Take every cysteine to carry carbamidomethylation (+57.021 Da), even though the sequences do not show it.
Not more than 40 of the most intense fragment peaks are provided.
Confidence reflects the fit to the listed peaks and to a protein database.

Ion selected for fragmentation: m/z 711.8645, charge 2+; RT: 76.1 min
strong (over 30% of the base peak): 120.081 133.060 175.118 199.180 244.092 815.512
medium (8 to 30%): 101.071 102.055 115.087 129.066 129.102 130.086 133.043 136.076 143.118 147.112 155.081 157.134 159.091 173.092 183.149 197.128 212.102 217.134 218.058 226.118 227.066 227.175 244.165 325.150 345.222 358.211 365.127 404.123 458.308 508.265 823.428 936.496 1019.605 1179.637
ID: DQCGFPFILAVR
Estimated confidence: 0.99
PTMs: only the fixed ones; Formula: C65H99N17O17S; Calculated monoisotopic mass: 1421.7126 Da; Explained intensity: 62%; Bonds covered: 6 of 11; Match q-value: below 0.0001; Protein's organism: Phaeodactylum tricornutum; Neutral mass: 1421.714 Da; Order not fixed by the main ion series: D1-Q2, G4-F5, P6-I8, A10-V11
Fragment assignments: 175.118 y1, 345.222 y3, 458.308 y4, 815.512 y7, 1019.605 y9, 1179.637 y10, 244.092 b2, 404.123 b3, 227.066 b2-NH3, 199.180 IL-CO internal, 218.058 CG internal, 227.175 IL internal, 358.211 PFI internal, 365.127 CGF internal, 101.071 immonium Q, 120.081 immonium F, 133.043 immonium C(cam)

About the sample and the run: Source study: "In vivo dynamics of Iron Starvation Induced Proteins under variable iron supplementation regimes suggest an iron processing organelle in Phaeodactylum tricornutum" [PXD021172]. Organism of origin: Phaeodactylum tricornutum. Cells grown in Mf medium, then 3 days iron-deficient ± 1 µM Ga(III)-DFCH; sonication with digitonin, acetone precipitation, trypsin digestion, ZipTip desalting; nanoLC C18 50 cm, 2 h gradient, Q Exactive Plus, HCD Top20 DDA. Sample details: material: cells. Digestion of the proteins employed trypsin. The experiment used Q Exactive Plus as its mass spectrometer.